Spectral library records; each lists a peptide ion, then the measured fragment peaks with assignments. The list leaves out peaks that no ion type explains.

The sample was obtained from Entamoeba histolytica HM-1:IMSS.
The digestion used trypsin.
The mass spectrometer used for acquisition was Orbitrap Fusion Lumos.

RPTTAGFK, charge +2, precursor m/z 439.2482
112.087[0.04](imm(R-17)) 120.081[0.83](imm(F))
129.102[0.77](y1-18) 130.086[0.66](y1-17)
147.113[0.81](y1) 254.161[0.04](b2)
276.171[0.04](y2-18) 292.661[0.03](b6^2)
294.181[0.16](y2) 351.203[0.10](y3)
361.198[0.04](y7^2) 422.241[0.04](y4)
428.259[0.02](a4) 430.244[0.09](prec-18^2)
430.736[0.12](prec-17^2) 456.259[0.04](b4)
499.299[0.09](a5) 527.294[0.12](b5)
556.320[0.13](a6) 566.302[0.03](b6-18)
567.291[0.06](b6-17) 584.315[1.00](b6)
624.332[0.03](y6) 703.387[0.86](a7)
721.386[0.12](y7) 731.381[0.48](b7)
Confidence: firm